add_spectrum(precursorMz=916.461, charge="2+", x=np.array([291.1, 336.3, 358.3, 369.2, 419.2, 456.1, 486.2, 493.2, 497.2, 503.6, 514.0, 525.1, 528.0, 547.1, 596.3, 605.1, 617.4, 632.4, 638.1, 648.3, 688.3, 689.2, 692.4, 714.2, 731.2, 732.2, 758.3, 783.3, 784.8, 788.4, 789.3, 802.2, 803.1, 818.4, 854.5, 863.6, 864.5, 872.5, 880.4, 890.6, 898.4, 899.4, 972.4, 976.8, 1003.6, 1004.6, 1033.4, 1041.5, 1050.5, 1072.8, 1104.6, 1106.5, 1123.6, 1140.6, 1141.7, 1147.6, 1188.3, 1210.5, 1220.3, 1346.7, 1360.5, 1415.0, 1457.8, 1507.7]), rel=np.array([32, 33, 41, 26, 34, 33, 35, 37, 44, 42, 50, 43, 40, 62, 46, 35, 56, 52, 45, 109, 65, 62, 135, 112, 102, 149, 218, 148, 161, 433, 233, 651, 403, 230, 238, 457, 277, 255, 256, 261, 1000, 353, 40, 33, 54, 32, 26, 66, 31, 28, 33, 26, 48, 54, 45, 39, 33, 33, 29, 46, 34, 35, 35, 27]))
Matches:
* NDKQNQTIVVSGESGAGK (99%)
PTMs: none
Theoretical neutral mass: 1830.9072 Da
Matched intensity: 23%
Bond coverage: 9 of 17
From protein: Myosin-2 (MYO2, P19524)
Species: Saccharomyces cerevisiae
What each peak is: 358.3 [b3], 419.2 [y5], 486.2 [b4], 692.4 [y8], 802.2 [y16^2], 872.5 [y10-H2O], 890.6 [y10], 1003.6 [y11], 1004.6 [y11+i], 1041.5 [b9], 1104.6 [y12], 1123.6 [b10-NH3], 1140.6 [b10], 1141.7 [b10+i], 1210.5 [b11-NH3], 1346.7 [y14], 1457.8 [y15-NH3]

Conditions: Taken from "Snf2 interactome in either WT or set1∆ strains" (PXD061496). The sample was taken from Saccharomyces cerevisiae. The study asks whether the histone H3K4 methyltransferase complex SET1C/COMPASS interacts with and methylates the SWI/SNF remodeler subunit Snf2 in vivo. GFP-tagged Snf2 was affinity-purified with GFP nanobodies from wild-type and set1 deletion yeast strains (three biological replicates each, plus untagged controls), and co-purifying proteins and modifications were identified by LC-MS/MS. Sample details: material: Snf2-GFP affinity purification; extract: GFP nanobody pull-down, in-gel trypsin digest. Proteins were proteolysed with trypsin. Mass spectrometer used: Orbitrap Fusion. Fragment masses are of low resolution, good to about 0.5 m/z.